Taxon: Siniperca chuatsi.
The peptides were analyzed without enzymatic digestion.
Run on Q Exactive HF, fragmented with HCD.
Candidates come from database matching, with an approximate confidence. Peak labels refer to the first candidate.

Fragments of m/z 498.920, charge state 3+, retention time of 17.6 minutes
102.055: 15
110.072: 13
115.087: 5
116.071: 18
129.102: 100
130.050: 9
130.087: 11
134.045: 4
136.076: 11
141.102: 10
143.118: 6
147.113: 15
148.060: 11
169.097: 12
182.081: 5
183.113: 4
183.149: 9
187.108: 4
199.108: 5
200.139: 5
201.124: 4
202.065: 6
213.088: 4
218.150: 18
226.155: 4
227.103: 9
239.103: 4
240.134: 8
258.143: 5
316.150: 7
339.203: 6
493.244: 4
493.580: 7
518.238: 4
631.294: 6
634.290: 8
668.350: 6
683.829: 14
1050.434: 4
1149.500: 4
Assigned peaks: 129.102 = y1-H2O, 218.150 = y2, 147.113 = y1, 102.055 = imm. E, 683.829 = y11 2+, 130.087 = y1-NH3, 136.076 = imm. Y, 634.290 = y10 2+, 493.580 = precursor-NH3 3+ isotope, 200.139 = y2-H2O, 518.238 = b8 2+, 201.124 = y2-NH3, 493.244 = precursor-NH3 3+
Sequences that fit: {"KVDEERYDLEAK": "90%"}
Modified residues: none
Formula: C64H103N17O24
Cleavages seen: 5 of 11
From protein: Troponin I (B9VJM2)
Observed mass: 1493.738 Da
Residues whose order the peaks leave open: D3-D8, L9-E10